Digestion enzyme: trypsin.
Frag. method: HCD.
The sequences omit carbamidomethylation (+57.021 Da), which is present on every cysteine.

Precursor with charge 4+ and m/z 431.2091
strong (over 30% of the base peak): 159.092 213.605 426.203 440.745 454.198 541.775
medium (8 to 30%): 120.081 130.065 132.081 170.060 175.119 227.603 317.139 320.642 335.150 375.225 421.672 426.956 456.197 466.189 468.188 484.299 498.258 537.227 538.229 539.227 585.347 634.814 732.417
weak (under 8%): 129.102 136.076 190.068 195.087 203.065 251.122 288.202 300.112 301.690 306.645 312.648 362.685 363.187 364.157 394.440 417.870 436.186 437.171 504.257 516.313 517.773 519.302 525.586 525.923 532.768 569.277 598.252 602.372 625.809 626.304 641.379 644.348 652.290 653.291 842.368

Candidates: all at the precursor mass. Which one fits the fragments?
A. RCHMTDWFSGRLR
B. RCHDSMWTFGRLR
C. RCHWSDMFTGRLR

Best fit: C

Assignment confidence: 99%
Fragment annotation:
454.20 b3
159.09 imm(W)
541.78 y9^2
440.75 y7^2
426.20 a3
498.26 y8^2
634.81 y10^2
585.35 y5-17
175.12 y1
421.67 b6^2
120.08 imm(F)
320.64 b4^2
484.30 y4-17
732.42 y6-17
317.14 b2
426.96 p-17^4
227.60 b3^2
375.23 y6^2
532.77 y9-18^2
602.37 y5
437.17 b3-17
626.30 y10-17^2
625.81 y10-18^2
288.20 y2
364.16 b5^2
301.69 y5^2
436.19 b3-18
203.07 internal SD
300.11 b2-17